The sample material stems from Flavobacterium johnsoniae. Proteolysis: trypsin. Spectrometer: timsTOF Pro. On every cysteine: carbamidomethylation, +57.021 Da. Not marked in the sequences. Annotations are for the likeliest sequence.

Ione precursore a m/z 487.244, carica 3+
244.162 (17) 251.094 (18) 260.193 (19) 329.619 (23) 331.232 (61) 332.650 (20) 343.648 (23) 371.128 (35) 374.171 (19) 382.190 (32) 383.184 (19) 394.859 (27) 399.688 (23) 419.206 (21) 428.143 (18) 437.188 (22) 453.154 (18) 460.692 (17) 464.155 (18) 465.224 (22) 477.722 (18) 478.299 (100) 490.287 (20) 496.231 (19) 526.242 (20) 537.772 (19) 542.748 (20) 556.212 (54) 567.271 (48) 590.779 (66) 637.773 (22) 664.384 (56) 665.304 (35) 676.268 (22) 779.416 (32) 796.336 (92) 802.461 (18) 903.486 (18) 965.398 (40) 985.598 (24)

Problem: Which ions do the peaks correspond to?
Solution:
y2+: 260.193
y3+: 331.232
y4+: 478.299
y5+: 664.384
y6+: 779.416
b3+: 382.190
b4+: 496.231
b5+: 567.271
b7+: 796.336
b6-NH3++: 332.650
b8-NH3+: 965.398
internal-HNAN: 437.188

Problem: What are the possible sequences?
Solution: MLHNANDWFAIK
Chance of being right: 0.99
Also possible: none in contention